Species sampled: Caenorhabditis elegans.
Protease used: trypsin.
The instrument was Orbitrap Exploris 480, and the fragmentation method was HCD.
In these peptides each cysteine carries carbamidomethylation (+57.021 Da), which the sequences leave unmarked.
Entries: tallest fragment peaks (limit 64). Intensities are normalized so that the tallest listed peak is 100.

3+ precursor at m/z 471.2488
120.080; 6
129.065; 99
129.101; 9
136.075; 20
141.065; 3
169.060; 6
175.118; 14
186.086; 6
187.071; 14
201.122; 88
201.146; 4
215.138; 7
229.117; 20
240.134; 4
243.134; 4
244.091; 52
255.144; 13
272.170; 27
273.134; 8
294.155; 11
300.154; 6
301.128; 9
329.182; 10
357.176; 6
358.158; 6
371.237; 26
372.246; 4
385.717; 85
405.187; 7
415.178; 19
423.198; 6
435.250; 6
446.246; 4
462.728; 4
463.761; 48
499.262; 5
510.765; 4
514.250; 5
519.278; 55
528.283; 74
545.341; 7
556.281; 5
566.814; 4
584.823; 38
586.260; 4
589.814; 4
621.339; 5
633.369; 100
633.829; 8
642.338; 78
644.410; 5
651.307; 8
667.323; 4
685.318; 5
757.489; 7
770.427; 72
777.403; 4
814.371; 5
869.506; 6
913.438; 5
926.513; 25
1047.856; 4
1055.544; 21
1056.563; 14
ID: GADIEGVHYVVPR
Reliability: 0.99
Modifications: none
Elemental formula: C63H98N18O19
Precursor mass error: -0.7 ppm
Cleavages seen: 10 of 12
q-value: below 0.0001
Protein match: Profilin-1 (pfn-1, Q9XW16)
Residues: 65-77
Protein's organism: Caenorhabditis elegans
Annotated peaks: y1 = 175.118 | y2 = 272.170 | y3 = 371.237 | y5 = 633.369 | y6 = 770.427 | y6²⁺ = 385.717 | y7²⁺ = 435.250 | y8 = 926.513 | y8²⁺ = 463.761 | y9²⁺ = 528.283 | y10²⁺ = 584.823 | y11²⁺ = 642.338 | b2 = 129.065 | b3 = 244.091 | b4 = 357.176 | y2-NH3 = 255.144 | y9-H2O²⁺ = 519.278 | y11-NH3²⁺ = 633.829 | a4 = 329.182 | AD internal = 187.071 | DI-CO internal = 201.122 | IE-CO internal = 215.138 | DI internal = 229.117 | IE internal = 243.134 | HY-CO internal = 273.134 | GVH internal = 294.155 | ADI internal = 300.154 | HY internal = 301.128 | DIE internal = 358.158 | DIEG internal = 415.178 | EGVH internal = 423.198 | VHYV internal = 499.262 | imm Y = 136.075